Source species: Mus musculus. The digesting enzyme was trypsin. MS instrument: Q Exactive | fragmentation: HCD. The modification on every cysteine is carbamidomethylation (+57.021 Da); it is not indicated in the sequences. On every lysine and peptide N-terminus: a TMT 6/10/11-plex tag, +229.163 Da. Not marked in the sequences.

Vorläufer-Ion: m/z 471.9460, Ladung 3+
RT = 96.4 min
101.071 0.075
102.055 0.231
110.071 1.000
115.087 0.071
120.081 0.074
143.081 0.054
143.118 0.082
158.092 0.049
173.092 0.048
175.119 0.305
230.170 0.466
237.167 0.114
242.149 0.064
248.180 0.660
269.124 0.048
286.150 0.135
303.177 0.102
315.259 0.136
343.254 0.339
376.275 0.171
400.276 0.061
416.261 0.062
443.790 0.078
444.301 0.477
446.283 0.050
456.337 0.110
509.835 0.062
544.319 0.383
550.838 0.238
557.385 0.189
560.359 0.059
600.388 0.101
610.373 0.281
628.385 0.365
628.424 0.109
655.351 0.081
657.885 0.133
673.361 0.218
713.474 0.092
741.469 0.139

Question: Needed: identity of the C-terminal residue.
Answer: Arginine, R.

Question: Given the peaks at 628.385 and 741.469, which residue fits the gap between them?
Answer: The interval measures 113.084 and matches leucine or isoleucine (L/I), residue mass 113.084.

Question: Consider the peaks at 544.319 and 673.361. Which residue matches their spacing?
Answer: For a gap of 129.042, the match is glutamate (E), with residue mass 129.043.

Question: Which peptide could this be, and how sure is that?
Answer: LTPSLEAGLQR (confidence 99%)

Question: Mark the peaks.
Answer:
444.301 b2
230.170 whole tag
544.319 y5
628.385 b4
343.254 b1
175.119 y1
610.373 b4-H2O
102.055 immonium E
673.361 y6
741.469 b5
315.259 a1
286.150 y2-NH3
303.177 y2
600.388 a4
713.474 a5
655.351 y6-H2O
101.071 immonium Q
242.149 LQ internal
416.261 y3
158.092 y1-NH3

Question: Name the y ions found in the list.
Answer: y1, y2, y3, y5 and y6.

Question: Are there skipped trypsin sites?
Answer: There are none.